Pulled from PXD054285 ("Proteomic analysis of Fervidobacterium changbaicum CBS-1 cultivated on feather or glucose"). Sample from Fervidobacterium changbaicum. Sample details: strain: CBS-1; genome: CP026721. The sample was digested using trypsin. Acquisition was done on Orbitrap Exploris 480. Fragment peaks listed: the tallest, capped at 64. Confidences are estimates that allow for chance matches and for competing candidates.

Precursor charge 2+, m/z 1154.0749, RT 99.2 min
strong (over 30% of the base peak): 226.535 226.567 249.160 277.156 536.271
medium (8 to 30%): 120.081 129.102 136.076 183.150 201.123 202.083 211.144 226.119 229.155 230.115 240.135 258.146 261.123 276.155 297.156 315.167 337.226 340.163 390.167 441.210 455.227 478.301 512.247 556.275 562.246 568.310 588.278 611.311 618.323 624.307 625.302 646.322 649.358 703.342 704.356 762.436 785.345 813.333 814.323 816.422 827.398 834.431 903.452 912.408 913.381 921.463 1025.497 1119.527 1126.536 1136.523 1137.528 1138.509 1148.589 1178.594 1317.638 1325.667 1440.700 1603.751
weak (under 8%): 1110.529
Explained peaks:
276.155 y2
536.271 y4
649.358 y5
762.436 y6
1178.594 y10
1325.667 y11
1440.700 y12
1603.751 y13
277.156 b2
129.102 y1-H2O
258.146 y2-H2O
249.160 a2
297.156 internal LSN-H2O
315.167 internal LSN
390.167 internal PYE
120.081 imm(F)
136.076 imm(Y)
First choice: YLLSNLYDFTEADLLPYEK
P(correct): 99%
Runners-up: none close
Modifications: none | Error: -0.3 ppm | Matched intensity: 37% | Bond coverage: 9 of 18 | Organism: Fervidobacterium changbaicum | Residues the ladder does not order: Y1-L2, L3-L6, T10-D13, P16-Y17, E18-K19